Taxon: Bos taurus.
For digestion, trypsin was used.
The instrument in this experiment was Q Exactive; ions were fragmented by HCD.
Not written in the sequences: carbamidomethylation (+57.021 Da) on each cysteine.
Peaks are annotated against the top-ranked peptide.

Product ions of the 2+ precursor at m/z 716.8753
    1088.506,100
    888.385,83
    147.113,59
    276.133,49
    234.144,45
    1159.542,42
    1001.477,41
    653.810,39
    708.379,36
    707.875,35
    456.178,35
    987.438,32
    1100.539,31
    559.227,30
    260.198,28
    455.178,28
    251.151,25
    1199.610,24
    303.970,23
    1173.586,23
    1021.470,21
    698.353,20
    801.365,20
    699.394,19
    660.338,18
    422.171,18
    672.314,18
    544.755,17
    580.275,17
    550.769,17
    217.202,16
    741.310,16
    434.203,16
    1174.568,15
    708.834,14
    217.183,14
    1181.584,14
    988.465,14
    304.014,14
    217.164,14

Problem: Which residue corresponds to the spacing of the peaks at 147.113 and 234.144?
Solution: The separation is 87.031, consistent with serine (S) at residue mass 87.032.

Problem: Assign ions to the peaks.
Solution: y_1 at 147.113 | y_2 at 234.144 | b_10++ at 550.769 | parent-H2O++ at 707.875 | parent-H2O++ M+1 at 708.379 | b_7 at 741.310 | b_8 at 888.385 | b_9 at 987.438 | b_10 at 1100.539 | b_11-H2O at 1181.584 | b_11 at 1199.610

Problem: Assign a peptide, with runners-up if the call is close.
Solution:
* ERPGADDFVLVSK: 99%

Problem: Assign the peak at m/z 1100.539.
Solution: Ion b_10 is the peak at m/z 1100.539: the first 10 residues (ERPGADDFVL), charge 1+.

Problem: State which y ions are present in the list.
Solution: y1 and y2.

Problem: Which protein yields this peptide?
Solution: TBC1 domain family member 5 (TBC1D5, F1N3C5), residues 726 to 738.